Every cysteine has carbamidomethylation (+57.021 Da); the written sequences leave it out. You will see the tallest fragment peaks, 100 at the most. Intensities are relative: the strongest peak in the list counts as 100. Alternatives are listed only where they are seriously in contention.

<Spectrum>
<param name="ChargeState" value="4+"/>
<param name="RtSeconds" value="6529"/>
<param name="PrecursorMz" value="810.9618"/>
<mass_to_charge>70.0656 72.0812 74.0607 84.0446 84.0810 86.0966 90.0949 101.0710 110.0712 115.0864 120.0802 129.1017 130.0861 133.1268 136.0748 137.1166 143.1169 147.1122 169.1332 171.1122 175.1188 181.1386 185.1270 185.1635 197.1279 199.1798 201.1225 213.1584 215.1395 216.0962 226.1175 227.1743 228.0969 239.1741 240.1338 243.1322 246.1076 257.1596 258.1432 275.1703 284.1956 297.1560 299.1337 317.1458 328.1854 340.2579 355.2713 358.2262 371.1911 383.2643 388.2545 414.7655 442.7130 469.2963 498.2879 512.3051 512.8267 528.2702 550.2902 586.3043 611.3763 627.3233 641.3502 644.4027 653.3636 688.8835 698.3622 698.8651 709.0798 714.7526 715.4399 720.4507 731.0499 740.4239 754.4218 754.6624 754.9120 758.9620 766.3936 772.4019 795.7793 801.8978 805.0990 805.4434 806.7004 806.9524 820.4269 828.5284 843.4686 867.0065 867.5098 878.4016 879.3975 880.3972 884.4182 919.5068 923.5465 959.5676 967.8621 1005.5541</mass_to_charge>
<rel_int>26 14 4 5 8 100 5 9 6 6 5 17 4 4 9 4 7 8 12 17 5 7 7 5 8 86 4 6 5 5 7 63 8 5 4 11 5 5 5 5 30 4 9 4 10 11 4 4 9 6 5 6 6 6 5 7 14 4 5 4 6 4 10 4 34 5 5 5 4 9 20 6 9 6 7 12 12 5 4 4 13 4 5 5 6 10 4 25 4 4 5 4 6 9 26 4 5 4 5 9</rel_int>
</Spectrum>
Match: LILEQMQKDPQALSEHLKNPVIAQKIQK (99%)
PTMs: none
Formula: C144H246N40O42S
Precursor mass error: +3.6 ppm
Share of listed intensity explained: 66%
Bond coverage: 15 of 27
Taxon: Homo sapiens
Observed mass: 3239.818 Da
Annotated peaks: y1 at 147.1122, y1++ at 74.0607, y2 at 275.1703, y3 at 388.2545, y5 at 644.4027, y6 at 715.4399, y6++ at 358.2262, y7 at 828.5284, y7++ at 414.7655, y9++ at 512.8267, y13++ at 758.9620, y15++ at 867.0065, y16++ at 923.5465, y19+++ at 714.7526, y21+++ at 795.7793, y25+++ at 967.8621, y26+++ at 1005.5541, b2 at 227.1743, b3 at 340.2579, b4 at 469.2963, b9++ at 550.2902, b12++ at 698.3622, b13++ at 754.9120, b21+++ at 805.0990, y1-H2O at 129.1017, y1-NH3 at 130.0861, y2-H2O at 257.1596, y2-NH3 at 258.1432, a2 at 199.1798, p-NH3++++ at 806.7004, int. PV-CO at 169.1332, int. AL at 185.1270, int. VI-CO at 185.1635, int. PV at 197.1279, int. LS at 201.1225, int. VI at 213.1584, int. LE-CO at 215.1395, int. PQ at 226.1175, int. LE at 243.1322, int. VIA at 284.1956, int. PQA at 297.1560, int. LEQ at 371.1911, immonium P at 70.0656, immonium V at 72.0812, immonium E-H2O at 84.0446, immonium K-NH3 at 84.0810, immonium L/I at 86.0966, immonium Q at 101.0710, immonium H at 110.0712, b12++ iso1 at 698.8651, p-NH3++++ iso1 at 806.9524, y15++ iso1 at 867.5098

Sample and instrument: Species sampled: Homo sapiens. Recorded for this sample: strain: U2OS; material: cells; method: SILAC labelling, Q Exactive. The proteins had been digested by trypsin. The peptide ions were fragmented by HCD.